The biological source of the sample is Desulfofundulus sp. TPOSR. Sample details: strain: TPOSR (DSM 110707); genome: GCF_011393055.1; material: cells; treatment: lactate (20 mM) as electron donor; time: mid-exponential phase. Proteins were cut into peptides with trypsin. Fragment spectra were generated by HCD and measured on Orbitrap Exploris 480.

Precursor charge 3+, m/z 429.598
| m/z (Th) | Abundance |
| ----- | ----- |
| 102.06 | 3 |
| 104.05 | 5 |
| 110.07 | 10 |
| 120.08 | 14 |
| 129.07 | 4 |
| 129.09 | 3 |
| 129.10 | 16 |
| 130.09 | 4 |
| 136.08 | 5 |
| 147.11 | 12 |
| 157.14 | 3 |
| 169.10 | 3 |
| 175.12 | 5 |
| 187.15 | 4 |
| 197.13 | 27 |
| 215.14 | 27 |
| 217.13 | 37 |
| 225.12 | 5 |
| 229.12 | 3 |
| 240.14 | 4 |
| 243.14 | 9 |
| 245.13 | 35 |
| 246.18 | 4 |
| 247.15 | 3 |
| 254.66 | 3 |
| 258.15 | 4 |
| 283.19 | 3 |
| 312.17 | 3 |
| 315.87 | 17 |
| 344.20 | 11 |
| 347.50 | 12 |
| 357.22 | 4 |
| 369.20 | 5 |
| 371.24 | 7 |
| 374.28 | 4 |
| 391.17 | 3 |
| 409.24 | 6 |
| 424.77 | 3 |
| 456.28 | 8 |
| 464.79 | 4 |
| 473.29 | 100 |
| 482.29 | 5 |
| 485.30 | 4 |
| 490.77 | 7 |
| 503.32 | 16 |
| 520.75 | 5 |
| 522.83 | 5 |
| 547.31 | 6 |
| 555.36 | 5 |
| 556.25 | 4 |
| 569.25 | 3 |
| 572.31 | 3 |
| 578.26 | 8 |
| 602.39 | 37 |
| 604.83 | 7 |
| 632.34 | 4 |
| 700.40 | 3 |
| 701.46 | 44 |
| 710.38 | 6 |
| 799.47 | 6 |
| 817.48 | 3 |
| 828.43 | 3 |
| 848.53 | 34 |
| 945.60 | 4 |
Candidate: EIVPFVVEKVK
ID confidence: 99%
PTMs: none
Molecular formula: C62H103N13O16
Intensity explained: 75%
Cleavages seen: 9 of 10
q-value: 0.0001
Observed mass: 1285.772 Da
Order not shown by the fragments: E1-I2
Peak annotations:
102.06,a1
120.08,imm F
129.10,y1-H2O
130.09,y1-NH3
147.11,y1
197.13,VP internal
215.14,a2
217.13,PF-CO internal
225.12,b2-H2O
229.12,VE internal
240.14,EK-H2O internal
243.14,b2
245.13,PF internal
246.18,y2
247.15,FV internal
258.15,EK internal
315.87,y8+++
344.20,VPF internal
357.22,VEK internal
374.28,y3
424.77,y7++
456.28,VVEK internal
473.29,y8++
503.32,y4
522.83,y9++
572.31,PFVVE internal
602.39,y5
700.40,PFVVEK internal
701.46,y6
848.53,y7